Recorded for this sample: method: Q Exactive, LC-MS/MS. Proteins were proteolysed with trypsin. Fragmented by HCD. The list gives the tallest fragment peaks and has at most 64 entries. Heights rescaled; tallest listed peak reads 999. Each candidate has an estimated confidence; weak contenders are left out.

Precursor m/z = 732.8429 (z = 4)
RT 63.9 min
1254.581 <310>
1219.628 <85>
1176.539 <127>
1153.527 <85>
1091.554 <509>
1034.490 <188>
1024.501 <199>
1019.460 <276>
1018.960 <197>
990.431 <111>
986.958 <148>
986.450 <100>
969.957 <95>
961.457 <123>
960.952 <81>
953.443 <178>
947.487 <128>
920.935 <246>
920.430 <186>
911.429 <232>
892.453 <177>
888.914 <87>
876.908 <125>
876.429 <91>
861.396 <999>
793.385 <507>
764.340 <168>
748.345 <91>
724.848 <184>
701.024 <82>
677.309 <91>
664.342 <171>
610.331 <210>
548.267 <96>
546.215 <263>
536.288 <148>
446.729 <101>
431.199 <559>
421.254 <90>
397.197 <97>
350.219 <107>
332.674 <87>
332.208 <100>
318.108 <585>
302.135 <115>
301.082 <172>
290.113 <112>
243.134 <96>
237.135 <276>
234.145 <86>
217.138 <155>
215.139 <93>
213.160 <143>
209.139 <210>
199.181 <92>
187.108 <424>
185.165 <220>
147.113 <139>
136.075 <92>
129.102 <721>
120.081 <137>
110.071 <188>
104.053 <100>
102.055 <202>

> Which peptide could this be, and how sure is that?
HVIADQEVMETN[+0.9840]RVESVEPSENEASK, 99%

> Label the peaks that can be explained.
y8 861.396, y1-H2O 129.102, y8^2 431.199, b7 793.385, int. SV 187.108, b2 237.135, y18^2 M+1 1019.460, b16^2 M+1 920.935, b16-H2O^2 911.429, int. VI-CO 185.165, a2 209.139, imm E 102.055, y18^2 1018.960, imm H 110.071, b18^2 1034.490, b16^2 920.430, y17^2 953.443, b8 892.453, b6 664.342, y7 764.340, b5 536.288, int. VI 213.160, y1 147.113, y11 1176.539, b15^2 876.908, b17-NH3^2 961.457, y9 990.431, b3 350.219, b8^2 446.729, b3-H2O 332.208, imm M 104.053, b7^2 397.197, y5 548.267, b17^2 969.957, y6 677.309, b4 421.254, y16^2 888.914, b6^2 332.674, y2 234.145, b17-H2O^2 960.952

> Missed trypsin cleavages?
1, located after R13.